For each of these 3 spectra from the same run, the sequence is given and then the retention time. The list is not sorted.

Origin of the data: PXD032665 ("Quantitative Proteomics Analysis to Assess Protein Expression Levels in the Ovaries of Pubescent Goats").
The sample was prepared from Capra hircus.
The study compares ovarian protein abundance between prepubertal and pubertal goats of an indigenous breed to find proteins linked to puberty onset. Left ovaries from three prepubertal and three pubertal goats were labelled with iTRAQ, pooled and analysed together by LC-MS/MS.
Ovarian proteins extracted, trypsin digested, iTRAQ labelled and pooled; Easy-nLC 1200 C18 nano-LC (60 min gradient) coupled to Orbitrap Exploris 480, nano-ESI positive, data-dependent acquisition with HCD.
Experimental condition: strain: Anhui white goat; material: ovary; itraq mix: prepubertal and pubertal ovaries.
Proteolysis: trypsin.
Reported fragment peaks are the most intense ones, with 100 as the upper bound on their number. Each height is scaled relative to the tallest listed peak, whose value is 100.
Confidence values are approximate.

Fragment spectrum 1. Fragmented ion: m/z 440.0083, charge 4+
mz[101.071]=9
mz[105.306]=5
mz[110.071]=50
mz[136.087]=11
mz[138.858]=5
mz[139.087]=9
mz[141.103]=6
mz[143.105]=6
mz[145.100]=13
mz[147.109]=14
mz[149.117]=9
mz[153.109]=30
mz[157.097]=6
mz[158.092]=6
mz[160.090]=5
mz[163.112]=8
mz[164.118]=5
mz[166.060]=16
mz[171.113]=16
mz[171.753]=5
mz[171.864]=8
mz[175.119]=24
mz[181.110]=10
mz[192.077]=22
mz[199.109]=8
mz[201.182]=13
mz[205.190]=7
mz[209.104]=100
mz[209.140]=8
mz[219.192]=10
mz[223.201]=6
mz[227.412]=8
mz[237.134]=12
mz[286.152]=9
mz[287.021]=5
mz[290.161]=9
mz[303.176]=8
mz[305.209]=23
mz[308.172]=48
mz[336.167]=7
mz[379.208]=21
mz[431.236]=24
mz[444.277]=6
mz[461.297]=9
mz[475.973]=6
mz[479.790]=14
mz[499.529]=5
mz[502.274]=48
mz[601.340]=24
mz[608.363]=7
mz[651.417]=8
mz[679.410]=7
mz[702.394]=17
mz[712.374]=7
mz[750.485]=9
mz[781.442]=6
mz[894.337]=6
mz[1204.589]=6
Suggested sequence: AHVAFK[iTRAQ8plex]PTVAQQR (confident, 99%)
Matched peaks: imm. Q 101.071, imm. H 110.071, y1-NH3 158.092, int VA 171.113, y1 175.119, a2 181.110, int PT 199.109, b2 209.104, int HV-CO 209.140, int HV 237.134, y2-NH3 286.152, b3-H2O 290.161, y2 303.176, b3 308.172, b4 379.208, y3 431.236, b6++ 479.790, y4 502.274, y5 601.340, int AFK[iTRAQ8plex] 651.417, y6 702.394, int VAFK[iTRAQ8plex] 750.485
Recorded at 26.2 min

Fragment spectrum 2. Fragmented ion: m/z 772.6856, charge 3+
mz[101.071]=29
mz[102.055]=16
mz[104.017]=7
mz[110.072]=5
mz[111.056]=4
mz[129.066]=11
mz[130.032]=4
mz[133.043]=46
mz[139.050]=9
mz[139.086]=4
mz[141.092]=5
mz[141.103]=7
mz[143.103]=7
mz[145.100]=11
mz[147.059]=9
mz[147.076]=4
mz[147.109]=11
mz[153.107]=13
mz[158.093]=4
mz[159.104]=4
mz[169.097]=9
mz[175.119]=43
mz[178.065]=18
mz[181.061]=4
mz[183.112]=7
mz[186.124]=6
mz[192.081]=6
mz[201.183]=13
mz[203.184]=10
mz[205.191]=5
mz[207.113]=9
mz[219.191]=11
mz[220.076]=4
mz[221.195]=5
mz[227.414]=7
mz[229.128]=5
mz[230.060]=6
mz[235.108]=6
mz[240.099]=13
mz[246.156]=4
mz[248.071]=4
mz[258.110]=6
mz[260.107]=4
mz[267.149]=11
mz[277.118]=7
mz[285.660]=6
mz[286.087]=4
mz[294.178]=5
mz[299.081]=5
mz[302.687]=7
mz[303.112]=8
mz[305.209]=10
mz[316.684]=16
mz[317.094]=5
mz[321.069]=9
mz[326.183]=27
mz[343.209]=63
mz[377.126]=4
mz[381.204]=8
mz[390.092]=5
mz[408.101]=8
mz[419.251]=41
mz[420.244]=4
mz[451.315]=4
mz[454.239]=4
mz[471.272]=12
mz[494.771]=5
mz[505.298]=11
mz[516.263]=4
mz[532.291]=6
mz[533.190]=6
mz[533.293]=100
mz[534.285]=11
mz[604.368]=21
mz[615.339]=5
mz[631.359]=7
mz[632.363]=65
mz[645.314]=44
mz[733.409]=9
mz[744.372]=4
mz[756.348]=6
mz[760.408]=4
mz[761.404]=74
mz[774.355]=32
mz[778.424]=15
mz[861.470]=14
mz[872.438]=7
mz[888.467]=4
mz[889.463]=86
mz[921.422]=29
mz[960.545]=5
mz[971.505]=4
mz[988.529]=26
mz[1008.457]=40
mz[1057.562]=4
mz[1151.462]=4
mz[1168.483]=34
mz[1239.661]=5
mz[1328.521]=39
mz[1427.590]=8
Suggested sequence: [iTRAQ8plex]-NNVEQVC[Carbamidomethyl]C[Carbamidomethyl]SFEC[Propionamide]QPAR (probable, 90%)
Matched peaks: imm. Q 101.071, imm. E 102.055, imm. C(cam) 133.043, int PA-CO 141.103, y1-NH3 158.093, int PA 169.097, y1 175.119, int SF-CO 207.113, int C[Carbamidomethyl]S-CO 220.076, y2-NH3 229.128, int C[Carbamidomethyl]S-H2O 230.060, int SF 235.108, int EQ-H2O 240.099, y2 246.156, int C[Carbamidomethyl]S 248.071, int EQ 258.110, int VC[Carbamidomethyl] 260.107, int FE 277.118, int C[Propionamide]Q 303.112, int C[Carbamidomethyl]C[Carbamidomethyl] 321.069, y3-NH3 326.183, y3 343.209, int C[Carbamidomethyl]C[Carbamidomethyl]S-H2O 390.092, int C[Carbamidomethyl]C[Carbamidomethyl]S 408.101, b1 419.251, y4-NH3 454.239, y4 471.272, a2 505.298, b2-NH3 516.263, b2 533.293, a3 604.368, b3-NH3 615.339, b3 632.363, y5 645.314, a4 733.409, b4-NH3 744.372, y6-H2O 756.348, b4 761.404, y6 774.355, a5 861.470, b5-NH3 872.438, b5 889.463, y7 921.422, a6 960.545, b6-NH3 971.505, b6 988.529, y8 1008.457, y9-NH3 1151.462, y9 1168.483, y10 1328.521, y11 1427.590
Recorded at 34.9 min

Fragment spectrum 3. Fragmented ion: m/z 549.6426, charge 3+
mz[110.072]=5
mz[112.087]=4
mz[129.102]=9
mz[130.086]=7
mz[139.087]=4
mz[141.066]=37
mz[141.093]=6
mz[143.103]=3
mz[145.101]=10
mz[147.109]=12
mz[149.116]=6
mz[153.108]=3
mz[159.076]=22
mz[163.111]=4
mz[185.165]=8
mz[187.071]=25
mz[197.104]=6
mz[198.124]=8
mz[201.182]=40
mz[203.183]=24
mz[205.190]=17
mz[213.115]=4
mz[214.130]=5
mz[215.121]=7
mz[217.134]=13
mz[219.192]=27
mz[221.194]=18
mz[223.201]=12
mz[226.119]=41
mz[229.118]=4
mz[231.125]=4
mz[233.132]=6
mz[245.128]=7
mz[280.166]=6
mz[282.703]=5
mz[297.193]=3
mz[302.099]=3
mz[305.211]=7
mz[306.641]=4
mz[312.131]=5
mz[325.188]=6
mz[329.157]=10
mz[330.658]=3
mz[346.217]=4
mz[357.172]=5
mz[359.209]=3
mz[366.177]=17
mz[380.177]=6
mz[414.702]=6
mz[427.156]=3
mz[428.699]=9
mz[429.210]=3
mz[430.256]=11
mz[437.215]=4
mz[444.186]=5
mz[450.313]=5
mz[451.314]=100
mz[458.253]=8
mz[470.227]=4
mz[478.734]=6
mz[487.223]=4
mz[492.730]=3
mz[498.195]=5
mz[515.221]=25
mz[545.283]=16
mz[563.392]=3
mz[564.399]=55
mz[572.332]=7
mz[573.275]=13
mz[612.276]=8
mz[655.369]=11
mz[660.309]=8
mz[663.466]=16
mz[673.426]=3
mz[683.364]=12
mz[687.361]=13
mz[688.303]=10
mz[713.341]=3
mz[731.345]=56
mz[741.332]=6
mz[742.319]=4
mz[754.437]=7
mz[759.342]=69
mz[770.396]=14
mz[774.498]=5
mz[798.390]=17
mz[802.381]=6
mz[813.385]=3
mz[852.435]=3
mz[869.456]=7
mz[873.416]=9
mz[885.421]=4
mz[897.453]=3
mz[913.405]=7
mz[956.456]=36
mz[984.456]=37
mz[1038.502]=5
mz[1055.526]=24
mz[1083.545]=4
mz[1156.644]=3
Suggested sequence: ADDGRPFPQVIK[iTRAQ8plex] (confident, 99%)
Matched peaks: imm. R-NH3 112.087, a2 159.076, b2 187.071, y2++ 282.703, b3 302.099, intact tag 305.211, b6++ 306.641, int PQV 325.188, int DGR 329.157, b7++ 380.177, b8++ 428.699, int DDGR 444.186, y1 451.314, int GRPF 458.253, a5 487.223, b9++ 492.730, b5-NH3 498.195, b5 515.221, y2 564.399, b6 612.276, y3 663.466, y9++ 673.426, a7 731.345, b7-H2O 741.332, b7-NH3 742.319, b7 759.342, y4-NH3 774.498, a9 956.456, b9 984.456
Recorded at 35.5 min